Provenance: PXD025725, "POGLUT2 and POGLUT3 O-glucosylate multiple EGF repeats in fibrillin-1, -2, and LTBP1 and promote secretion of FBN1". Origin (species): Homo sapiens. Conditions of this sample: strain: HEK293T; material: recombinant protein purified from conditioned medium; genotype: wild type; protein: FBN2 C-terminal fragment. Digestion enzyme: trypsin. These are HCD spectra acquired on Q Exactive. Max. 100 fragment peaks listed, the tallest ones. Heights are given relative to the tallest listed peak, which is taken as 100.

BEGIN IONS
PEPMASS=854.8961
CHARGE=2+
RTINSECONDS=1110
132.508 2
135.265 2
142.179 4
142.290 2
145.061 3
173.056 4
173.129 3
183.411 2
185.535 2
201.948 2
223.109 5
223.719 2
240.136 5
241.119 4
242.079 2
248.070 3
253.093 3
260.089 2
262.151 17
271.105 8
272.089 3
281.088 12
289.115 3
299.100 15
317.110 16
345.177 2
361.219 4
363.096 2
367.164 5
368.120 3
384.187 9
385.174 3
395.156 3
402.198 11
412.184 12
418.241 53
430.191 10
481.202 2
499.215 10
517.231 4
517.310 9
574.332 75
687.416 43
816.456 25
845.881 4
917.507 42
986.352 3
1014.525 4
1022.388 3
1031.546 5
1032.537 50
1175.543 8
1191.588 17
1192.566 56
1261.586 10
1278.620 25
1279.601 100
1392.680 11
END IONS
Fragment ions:
1279.601	y12
574.332	y6
1192.566	y11
418.241	y4
1032.537	y10
687.416	y7
917.507	y9
816.456	y8
262.151	y2
317.110	b4
299.100	b4-H2O
412.184	b5-H2O
1392.680	y13
402.198	a5
1261.586	y12-H2O
430.191	b5
499.215	b6-H2O
517.310	y5
1175.543	y11-NH3
1014.525	y10-H2O
173.056	b2
361.219	y3
517.231	b6
145.061	a2
289.115	a4
248.070	SC(+57.02) internal
345.177	GSLS internal
363.096	SC(+57.02)N(+0.98) internal
260.089	DGS internal
242.079	DGS-H2O internal
Candidates, best first:
1. GDGSLSC(+57.02)N(+0.98)TEIGVGVSR	0.98
Mods: carbamidomethylation on C7 and deamidation on N8; Molecular formula: C67H113N21O29S; Share of listed intensity explained: 81%; Backbone bonds with an ion: 13 of 16; Protein: Fibrillin-2 (FBN2, P35556); Location: 1587-1603; Organism: Homo sapiens; Measured neutral mass: 1707.778 Da